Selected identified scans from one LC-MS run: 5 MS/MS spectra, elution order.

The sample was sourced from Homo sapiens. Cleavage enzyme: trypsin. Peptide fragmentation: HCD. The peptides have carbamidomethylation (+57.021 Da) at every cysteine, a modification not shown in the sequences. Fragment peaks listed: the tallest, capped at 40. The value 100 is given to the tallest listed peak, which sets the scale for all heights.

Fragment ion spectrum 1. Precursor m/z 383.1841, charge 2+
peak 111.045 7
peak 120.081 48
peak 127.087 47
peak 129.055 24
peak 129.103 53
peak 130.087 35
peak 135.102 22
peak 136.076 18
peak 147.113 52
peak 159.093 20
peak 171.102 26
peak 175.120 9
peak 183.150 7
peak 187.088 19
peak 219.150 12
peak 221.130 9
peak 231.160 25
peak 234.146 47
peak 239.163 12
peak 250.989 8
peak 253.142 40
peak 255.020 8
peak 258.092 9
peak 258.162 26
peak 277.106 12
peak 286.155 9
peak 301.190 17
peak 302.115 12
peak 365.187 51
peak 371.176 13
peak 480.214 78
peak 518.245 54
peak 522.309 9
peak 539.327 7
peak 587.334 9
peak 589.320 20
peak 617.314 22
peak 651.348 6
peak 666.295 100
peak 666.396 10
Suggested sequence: VWDMSK
Conf.: 0.99
Competing matches: nothing close
Modifications: none
Precursor mass error: +1.2 ppm
Observed mass: 764.354 Da
Peaks accounted for: 666.30 -> y5, 480.21 -> y4, 129.10 -> y1-H2O, 147.11 -> y1, 365.19 -> y3, 234.15 -> y2, 130.09 -> y1-NH3, 258.16 -> a2, 159.09 -> imm. W, 302.12 -> int. WD, 286.16 -> b2

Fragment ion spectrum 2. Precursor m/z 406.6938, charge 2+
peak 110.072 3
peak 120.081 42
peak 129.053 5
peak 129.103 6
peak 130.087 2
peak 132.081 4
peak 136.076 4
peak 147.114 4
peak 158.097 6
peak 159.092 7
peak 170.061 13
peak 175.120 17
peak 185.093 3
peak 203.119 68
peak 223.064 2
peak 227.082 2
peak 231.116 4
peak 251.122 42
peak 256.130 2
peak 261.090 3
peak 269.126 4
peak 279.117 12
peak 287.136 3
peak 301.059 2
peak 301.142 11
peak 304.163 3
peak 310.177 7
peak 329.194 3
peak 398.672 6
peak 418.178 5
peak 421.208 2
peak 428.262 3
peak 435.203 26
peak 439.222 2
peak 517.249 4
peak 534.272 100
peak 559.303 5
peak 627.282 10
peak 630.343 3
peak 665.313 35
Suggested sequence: FMVMER
Conf.: 0.99
Competing matches: nothing close
Modifications: none
Precursor mass error: +1.2 ppm
Observed mass: 811.373 Da
Peaks accounted for: 534.27 -> y4, 251.12 -> a2, 120.08 -> imm. F, 665.31 -> y5, 435.20 -> y3, 175.12 -> y1, 279.12 -> b2, 418.18 -> y3-NH3, 231.12 -> int. MV, 517.25 -> y4-NH3, 287.14 -> y2-NH3, 261.09 -> int. ME, 304.16 -> y2

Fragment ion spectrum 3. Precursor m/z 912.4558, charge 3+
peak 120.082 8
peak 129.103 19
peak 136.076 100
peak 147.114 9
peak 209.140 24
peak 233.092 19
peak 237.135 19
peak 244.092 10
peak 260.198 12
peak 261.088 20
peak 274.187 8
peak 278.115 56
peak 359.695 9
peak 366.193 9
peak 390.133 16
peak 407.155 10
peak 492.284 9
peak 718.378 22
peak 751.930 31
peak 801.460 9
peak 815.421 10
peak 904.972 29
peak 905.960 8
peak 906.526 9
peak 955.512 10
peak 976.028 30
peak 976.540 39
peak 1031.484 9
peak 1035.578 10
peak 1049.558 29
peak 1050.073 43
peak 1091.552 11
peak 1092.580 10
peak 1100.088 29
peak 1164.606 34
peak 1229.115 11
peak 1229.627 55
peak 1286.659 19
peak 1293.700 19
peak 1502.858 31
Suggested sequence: YNEETFGYEVPIKEEGDYVLVLK via the M+1 peak
Conf.: 0.90
Competing matches: nothing close
Modifications: none
Observed mass: 2734.346 Da (M+1 peak)
Peaks accounted for: 136.08 -> imm. Y, 278.12 -> b2, 1229.63 -> y21 2+ isotope, 1164.61 -> y10, 1502.86 -> y13, 751.93 -> y13 2+, 976.03 -> y17 2+, 1100.09 -> y19 2+, 1049.56 -> y18 2+, 261.09 -> b2-NH3, 129.10 -> y1-H2O, 390.13 -> b3-NH3, 260.20 -> y2, 1229.12 -> y21 2+, 1091.55 -> y19-NH3 2+, 407.16 -> b3, 244.09 -> int. NE, 1035.58 -> y9, 801.46 -> y14 2+, 906.53 -> y8, 147.11 -> y1, 120.08 -> imm. F

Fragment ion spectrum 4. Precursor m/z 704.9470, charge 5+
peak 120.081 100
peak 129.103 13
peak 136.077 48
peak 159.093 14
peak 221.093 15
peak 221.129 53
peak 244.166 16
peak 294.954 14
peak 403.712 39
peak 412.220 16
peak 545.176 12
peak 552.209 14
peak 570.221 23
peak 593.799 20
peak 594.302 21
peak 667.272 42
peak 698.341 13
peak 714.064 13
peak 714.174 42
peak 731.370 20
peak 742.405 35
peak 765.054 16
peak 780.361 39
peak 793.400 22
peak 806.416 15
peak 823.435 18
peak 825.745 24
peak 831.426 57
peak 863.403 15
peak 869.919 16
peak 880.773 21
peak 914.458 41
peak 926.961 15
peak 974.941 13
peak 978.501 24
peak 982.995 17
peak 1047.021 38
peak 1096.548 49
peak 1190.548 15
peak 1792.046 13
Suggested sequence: YGFSDPLTFNSVVELINHYHHESLAQYNPK via the M+1 peak
Conf.: 0.85
Competing matches: something unlisted - 0.15
Modifications: none
Observed mass: 3519.699 Da (M+1 peak)
Peaks accounted for: 120.08 -> imm. F, 831.43 -> y21 3+, 1096.55 -> y18 2+, 136.08 -> imm. Y, 667.27 -> b6, 780.36 -> b7, 1047.02 -> y17 2+, 570.22 -> b5, 793.40 -> y20 3+, 594.30 -> y10 2+ isotope, 731.37 -> y18 3+, 593.80 -> y10 2+, 244.17 -> y2, 863.40 -> b8-H2O, 221.09 -> b2, 552.21 -> b5-H2O, 129.10 -> y1-H2O, 698.34 -> y17 3+

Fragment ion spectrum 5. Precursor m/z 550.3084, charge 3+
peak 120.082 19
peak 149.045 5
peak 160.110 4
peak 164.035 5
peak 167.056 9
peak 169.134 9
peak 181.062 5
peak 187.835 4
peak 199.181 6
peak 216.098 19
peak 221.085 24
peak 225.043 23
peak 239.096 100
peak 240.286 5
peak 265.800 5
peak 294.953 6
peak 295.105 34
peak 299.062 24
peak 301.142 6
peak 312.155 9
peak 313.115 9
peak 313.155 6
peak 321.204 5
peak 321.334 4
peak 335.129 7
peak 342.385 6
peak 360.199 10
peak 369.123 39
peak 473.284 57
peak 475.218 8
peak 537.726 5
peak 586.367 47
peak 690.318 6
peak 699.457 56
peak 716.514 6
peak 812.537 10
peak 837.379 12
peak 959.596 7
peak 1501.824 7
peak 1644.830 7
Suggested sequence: SQPVDYFILILQGR
Conf.: 0.99
Competing matches: nothing close
Modifications: none
Precursor mass error: +3.0 ppm
Observed mass: 1647.903 Da
Peaks accounted for: 473.28 -> y4, 699.46 -> y6, 586.37 -> y5, 216.10 -> b2, 120.08 -> imm. F, 837.38 -> b7, 360.20 -> y3, 812.54 -> y7, 312.16 -> int. PVD, 475.22 -> int. PVDY, 959.60 -> y8, 690.32 -> b6, 313.16 -> b3